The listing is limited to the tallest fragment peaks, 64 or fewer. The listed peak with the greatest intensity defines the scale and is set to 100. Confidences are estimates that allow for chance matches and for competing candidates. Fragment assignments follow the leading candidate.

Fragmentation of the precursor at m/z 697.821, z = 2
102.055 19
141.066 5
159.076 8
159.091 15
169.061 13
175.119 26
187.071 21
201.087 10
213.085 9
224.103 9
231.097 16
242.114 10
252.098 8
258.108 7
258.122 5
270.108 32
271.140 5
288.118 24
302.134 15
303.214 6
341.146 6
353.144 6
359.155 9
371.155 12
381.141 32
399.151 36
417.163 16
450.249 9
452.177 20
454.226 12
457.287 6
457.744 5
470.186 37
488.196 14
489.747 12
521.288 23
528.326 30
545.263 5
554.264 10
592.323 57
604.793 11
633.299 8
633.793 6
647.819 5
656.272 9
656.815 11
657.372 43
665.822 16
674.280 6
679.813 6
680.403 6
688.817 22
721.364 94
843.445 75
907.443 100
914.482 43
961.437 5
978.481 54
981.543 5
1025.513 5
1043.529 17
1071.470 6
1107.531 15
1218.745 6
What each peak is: 175.119: y1 +R, 303.214: y2 +K, 450.249: y3 +M[Oxidation], 521.288: y4 +A, 592.323: y5 +A, 721.364: y6 +E, 907.443: y7 +W, 454.226: y7++, 978.481: y8 +A, 489.747: y8++, 1107.531: y9 +E, 554.264: y9++, 604.793: y10++ +T, 633.299: y11++ +G, 187.071: b2 +EG, 288.118: b3 +T, 417.163: b4 +E, 488.196: b5 +A, 674.280: b6 +W, 457.287: y4-CH4SO, 528.326: y5-CH4SO, 657.372: y6-CH4SO, 843.445: y7-CH4SO, 914.482: y8-CH4SO, 457.744: y8-CH4SO++, 1043.529: y9-CH4SO, 545.263: y9-H2O++, 169.061: b2-H2O, 270.108: b3-H2O, 399.151: b4-H2O, 470.186: b5-H2O, 656.272: b6-H2O, 102.055: a1, 159.076: a2, 665.822: prec-CH4SO++, 688.817: prec-H2O++, 201.087: internal EA, 213.085: internal TE-H2O, 231.097: internal TE, 258.122: internal AW, 302.134: internal TEA, 359.155: internal GTEA, 159.091: Imm-W
Leading candidate: EGTEAWEAAM[Oxidation]KR
Posterior probability: 99%
Mods: oxidation on M10; Elemental formula: C58H91N17O21S; Calculated monoisotopic mass: 1393.6296 Da; Explained intensity: 85%; Protein match: Cytoplasmic dynein 1 heavy chain 1 (DYNC1H1, Q14204); Residues: 541-552; Neutral mass: 1393.627 Da

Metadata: The sample derives from Homo sapiens. Peptides were generated by digestion with trypsin. Note that fragmentation was by HCD.